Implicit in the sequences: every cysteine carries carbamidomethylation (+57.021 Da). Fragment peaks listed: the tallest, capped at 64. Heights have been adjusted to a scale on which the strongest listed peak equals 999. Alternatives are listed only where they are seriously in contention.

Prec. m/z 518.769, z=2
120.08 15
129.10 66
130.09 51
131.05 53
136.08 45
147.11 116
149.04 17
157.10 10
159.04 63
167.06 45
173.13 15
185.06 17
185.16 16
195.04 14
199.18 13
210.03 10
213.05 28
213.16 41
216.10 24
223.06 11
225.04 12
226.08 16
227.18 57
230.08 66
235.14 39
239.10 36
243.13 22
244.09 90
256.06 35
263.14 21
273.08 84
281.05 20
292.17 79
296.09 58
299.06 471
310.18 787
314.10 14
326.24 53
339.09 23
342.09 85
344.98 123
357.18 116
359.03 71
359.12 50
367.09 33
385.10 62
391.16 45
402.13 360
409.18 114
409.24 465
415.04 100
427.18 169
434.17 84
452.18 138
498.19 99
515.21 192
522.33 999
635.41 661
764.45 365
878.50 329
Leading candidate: [+43.0058]-DNELLVYK, probability 90%
Modified residues: carbamylation on the N-terminus
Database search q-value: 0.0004
Source protein: Serum amyloid P-component (APCS, P02743)
Observed mass: 1035.523 Da
Residues whose order the peaks leave open: none
Peak assignments:
120.08 15 ?
129.10 66 y1-H2O
130.09 51 y1-NH3
131.05 53 a1
136.08 45 imm. Y
147.11 116 y1
149.04 17 ?
157.10 10 ?
159.04 63 b1
167.06 45 ?
173.13 15 ?
185.06 17 ?
185.16 16 internal LV-CO
195.04 14 ?
199.18 13 internal LL-CO
210.03 10 ?
213.05 28 ?
213.16 41 internal LV
216.10 24 internal NE-CO
223.06 11 ?
225.04 12 ?
226.08 16 internal NE-H2O
227.18 57 internal LL
230.08 66 ?
235.14 39 internal VY-CO
239.10 36 ?
243.13 22 internal EL
244.09 90 internal NE
256.06 35 b2-NH3
263.14 21 internal VY
273.08 84 b2
281.05 20 ?
292.17 79 y2-H2O
296.09 58 ?
299.06 471 ?
310.18 787 y2
314.10 14 ?
326.24 53 internal LLV
339.09 23 ?
342.09 85 ?
344.98 123 ?
357.18 116 internal NEL
359.03 71 ?
359.12 50 ?
367.09 33 ?
385.10 62 b3-NH3
391.16 45 ?
402.13 360 b3
409.18 114 ?
409.24 465 y3
415.04 100 ?
427.18 169 ?
434.17 84 ?
452.18 138 ?
498.19 99 b4-NH3
515.21 192 b4
522.33 999 y4
635.41 661 y5
764.45 365 y6
878.50 329 y7

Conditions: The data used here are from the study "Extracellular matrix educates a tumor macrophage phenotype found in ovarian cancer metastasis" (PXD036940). The sample derives from Homo sapiens. Decellularized tissue sections; ECM enriched, solubilized in 8 M urea, reduced, alkylated, Lys-C and trypsin digested; label-free nanoUPLC-MS/MS (Orbitrap), Mascot search. Sample conditions: clinical group: ovarian cancer metastasis; extract: ECM enrichment, urea solubilization, trypsin digest. Digested with trypsin. Recorded on Q Exactive.